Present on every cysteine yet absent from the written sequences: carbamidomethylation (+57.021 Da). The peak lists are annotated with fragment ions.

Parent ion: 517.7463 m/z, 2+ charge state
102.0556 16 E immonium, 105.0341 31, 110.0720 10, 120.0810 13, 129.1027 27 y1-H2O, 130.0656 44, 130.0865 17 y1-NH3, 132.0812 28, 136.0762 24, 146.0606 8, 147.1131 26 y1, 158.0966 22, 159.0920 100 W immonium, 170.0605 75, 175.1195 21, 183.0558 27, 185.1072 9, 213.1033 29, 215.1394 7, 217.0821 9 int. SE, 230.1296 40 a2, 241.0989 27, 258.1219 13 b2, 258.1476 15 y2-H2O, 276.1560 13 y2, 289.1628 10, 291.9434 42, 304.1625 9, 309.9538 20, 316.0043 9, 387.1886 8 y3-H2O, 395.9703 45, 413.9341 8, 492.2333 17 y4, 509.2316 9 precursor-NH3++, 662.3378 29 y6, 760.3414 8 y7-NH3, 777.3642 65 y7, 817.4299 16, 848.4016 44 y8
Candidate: WAN[Deamidated]GLSEEK
P(correct): 99%
Not ruled out: none
Modifications: deamidation on N3
Formula: C45H67N11O17
Precursor mass error: +6.2 ppm
Intensity explained: 46%
Source protein: Transmembrane protein 161A (TMEM161A, Q9NX61)
Residues: 64-72
Taxon: Homo sapiens
Observed mass: 1033.478 Da

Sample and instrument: The specimen is from Homo sapiens. Sample details: method: Q Exactive, LC-MS/MS. The proteins underwent trypsin digestion. Fragmentation mode: HCD.